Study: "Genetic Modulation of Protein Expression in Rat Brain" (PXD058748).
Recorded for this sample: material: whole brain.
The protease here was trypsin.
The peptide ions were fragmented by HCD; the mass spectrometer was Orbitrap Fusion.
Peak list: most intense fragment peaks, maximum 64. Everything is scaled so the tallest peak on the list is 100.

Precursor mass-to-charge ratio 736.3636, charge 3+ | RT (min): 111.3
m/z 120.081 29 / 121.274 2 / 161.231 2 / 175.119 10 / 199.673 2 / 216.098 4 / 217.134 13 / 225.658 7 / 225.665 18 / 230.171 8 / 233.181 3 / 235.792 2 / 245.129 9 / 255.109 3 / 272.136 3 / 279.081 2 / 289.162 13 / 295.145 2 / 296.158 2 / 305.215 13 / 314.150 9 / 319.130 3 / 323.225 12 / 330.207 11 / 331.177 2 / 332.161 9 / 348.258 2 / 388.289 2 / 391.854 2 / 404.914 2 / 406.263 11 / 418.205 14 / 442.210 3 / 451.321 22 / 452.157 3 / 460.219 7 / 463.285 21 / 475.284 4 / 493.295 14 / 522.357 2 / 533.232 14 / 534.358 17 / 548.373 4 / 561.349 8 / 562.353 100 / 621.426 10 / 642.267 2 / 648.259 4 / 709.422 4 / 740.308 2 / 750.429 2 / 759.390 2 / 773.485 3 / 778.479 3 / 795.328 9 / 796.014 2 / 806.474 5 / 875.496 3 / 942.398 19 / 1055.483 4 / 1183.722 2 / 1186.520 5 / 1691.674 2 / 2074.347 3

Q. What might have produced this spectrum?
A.
1. (tmtpro)-TGVPFSQMIFFDDENR (confidence 0.99)

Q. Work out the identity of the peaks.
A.
120.08 Imm-F
175.12 y1+
216.10 internal SQ
217.13 internal PF-CO
245.13 internal PF
272.14 y2-NH3+
289.16 y2+
295.15 internal FF
305.22 whole tag
314.15 internal PFS-H2O
332.16 internal PFS
406.26 b1+
418.21 y3+
460.22 internal PFSQ
463.29 b2+
533.23 y4+
534.36 a3+
562.35 b3+
648.26 y5+
778.48 a5+
795.33 y6+
806.47 b5+
875.50 b6-H2O+
942.40 y7+
1055.48 y8+
1186.52 y9+

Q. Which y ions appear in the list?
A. y1, y2, y3, y4, y5, y6, y7, y8 and y9.

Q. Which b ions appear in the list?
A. b1, b2, b3 and b5.